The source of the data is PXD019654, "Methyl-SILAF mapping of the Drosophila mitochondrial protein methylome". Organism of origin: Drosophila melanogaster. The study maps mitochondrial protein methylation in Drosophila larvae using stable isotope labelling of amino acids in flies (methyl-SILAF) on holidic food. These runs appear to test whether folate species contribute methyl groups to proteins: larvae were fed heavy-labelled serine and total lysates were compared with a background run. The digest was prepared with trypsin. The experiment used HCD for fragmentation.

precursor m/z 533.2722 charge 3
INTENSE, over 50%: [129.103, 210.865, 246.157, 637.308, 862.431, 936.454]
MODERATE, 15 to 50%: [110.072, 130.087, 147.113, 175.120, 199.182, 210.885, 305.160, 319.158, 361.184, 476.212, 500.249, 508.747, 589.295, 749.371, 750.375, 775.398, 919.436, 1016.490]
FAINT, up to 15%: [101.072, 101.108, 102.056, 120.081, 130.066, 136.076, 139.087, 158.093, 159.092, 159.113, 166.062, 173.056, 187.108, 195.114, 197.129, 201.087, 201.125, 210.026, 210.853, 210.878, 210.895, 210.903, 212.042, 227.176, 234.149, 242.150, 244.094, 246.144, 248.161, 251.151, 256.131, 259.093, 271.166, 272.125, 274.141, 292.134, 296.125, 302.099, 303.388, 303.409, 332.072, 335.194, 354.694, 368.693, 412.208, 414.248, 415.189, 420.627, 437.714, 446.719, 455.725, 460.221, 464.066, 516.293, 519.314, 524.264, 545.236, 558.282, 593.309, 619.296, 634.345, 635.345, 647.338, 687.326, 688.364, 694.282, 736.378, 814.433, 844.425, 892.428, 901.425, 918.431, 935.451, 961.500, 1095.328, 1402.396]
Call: VREDHVSSVLDDAR
Chance of being right: 0.99
Mods: none | Chemical formula: C65H108N22O25 | Explained intensity: 38% | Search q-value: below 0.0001 | Species: Drosophila melanogaster
What each peak is: 175.120 y(1) +R, 246.157 y(2) +A, 361.184 y(3) +D, 476.212 y(4) +D, 589.295 y(5) +L, 688.364 y(6) +V, 775.398 y(7) +S, 862.431 y(8) +S, 961.500 y(9) +V, 500.249 b(4), 637.308 b(5) +H, 319.158 b(5) 2+, 736.378 b(6) +V, 368.693 b(6) 2+, 412.208 b(7) 2+ +S, 455.725 b(8) 2+ +S, 158.093 y(1)-NH3, 844.425 y(8)-H2O, 619.296 b(5)-H2O, 892.428 b(8)-H2O, 446.719 b(8)-H2O 2+, 256.131 internal VSS-H2O, 274.141 internal VSS, 302.099 internal DDA, 102.056 imm E, 110.072 imm H